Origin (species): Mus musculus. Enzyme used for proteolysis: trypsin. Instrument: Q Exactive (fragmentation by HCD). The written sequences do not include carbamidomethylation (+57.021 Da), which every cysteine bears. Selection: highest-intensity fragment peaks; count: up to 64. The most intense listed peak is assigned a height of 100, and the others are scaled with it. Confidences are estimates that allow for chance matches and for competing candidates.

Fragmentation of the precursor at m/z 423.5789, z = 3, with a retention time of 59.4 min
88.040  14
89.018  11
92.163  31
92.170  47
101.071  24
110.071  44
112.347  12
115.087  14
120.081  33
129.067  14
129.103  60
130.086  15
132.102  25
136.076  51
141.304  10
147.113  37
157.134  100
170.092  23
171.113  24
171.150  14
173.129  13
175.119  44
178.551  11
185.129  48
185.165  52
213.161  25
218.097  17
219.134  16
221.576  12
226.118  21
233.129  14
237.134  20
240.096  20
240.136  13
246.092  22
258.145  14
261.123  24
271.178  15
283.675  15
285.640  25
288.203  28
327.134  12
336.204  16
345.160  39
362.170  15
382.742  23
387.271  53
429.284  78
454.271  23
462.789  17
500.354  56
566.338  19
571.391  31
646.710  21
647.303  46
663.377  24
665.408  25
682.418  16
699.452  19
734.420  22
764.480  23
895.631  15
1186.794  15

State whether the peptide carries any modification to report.
None to report.

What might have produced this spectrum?
NMVPQQALVIR (99%)

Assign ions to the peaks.
* 175.119 = y1
* 288.203 = y2
* 387.271 = y3
* 500.354 = y4
* 571.391 = y5
* 699.452 = y6
* 462.789 = y8++
* 246.092 = b2
* 345.160 = b3
* 271.178 = y2-NH3
* 682.418 = y6-NH3
* 454.271 = y8-NH3++
* 218.097 = a2
* 101.071 = immonium Q

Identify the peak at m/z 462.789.
The identity of the m/z 462.789 peak is y8++: the last 8 residues (PQQALVIR), charge 2+.

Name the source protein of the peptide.
Sodium/potassium-transporting ATPase subunit alpha-1 (Atp1a1, Q8VDN2), residues 163 to 173 (not unique: other genes encoding it, 3).